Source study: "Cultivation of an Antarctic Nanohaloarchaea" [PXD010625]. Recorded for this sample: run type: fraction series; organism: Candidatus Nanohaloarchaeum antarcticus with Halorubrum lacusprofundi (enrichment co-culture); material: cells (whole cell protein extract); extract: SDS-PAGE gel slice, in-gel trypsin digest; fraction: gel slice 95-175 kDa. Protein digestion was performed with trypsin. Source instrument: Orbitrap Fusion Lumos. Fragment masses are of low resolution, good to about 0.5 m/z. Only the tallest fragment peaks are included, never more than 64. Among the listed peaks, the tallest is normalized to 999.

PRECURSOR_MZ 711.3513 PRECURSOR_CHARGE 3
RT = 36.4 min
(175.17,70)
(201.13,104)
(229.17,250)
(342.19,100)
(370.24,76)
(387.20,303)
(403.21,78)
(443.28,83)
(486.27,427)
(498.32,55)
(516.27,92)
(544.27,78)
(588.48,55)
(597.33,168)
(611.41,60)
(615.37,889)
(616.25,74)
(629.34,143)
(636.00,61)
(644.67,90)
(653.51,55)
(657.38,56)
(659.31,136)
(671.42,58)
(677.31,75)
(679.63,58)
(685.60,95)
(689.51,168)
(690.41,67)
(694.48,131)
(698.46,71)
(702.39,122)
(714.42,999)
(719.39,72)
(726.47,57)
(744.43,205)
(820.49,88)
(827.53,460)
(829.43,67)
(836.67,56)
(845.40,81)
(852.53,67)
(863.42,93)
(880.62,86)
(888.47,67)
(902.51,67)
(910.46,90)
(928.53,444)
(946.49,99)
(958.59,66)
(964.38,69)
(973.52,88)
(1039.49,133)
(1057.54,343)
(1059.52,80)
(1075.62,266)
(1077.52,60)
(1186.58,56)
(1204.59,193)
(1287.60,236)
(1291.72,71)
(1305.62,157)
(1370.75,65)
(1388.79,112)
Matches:
- VEITGEDPSEFTLVEVPDR (confident)
Calculated monoisotopic mass: 2131.0321 Da
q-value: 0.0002
Observed mass: 2131.032 Da
Labelled peaks:
m/z 175.17: y1
m/z 201.13: a2
m/z 229.17: b2
m/z 342.19: b3
m/z 370.24: y3-17
m/z 387.20: y3
m/z 443.28: b4
m/z 486.27: y4
m/z 597.33: y5-18
m/z 611.41: b6-18
m/z 615.37: y5
m/z 616.25: y5+i
m/z 629.34: b6
m/z 653.51: b12(2+)
m/z 714.42: y6
m/z 726.47: b7-18
m/z 744.43: b7
m/z 827.53: y7
m/z 845.40: y15(2+)
m/z 910.46: b9-18 or y8-18
m/z 928.53: y8
m/z 1039.49: b10-18
m/z 1057.54: b10
m/z 1075.62: y9
m/z 1204.59: b11 or y10
m/z 1287.60: b12-18
m/z 1291.72: y11
m/z 1305.62: b12
m/z 1370.75: y12-18
m/z 1388.79: y12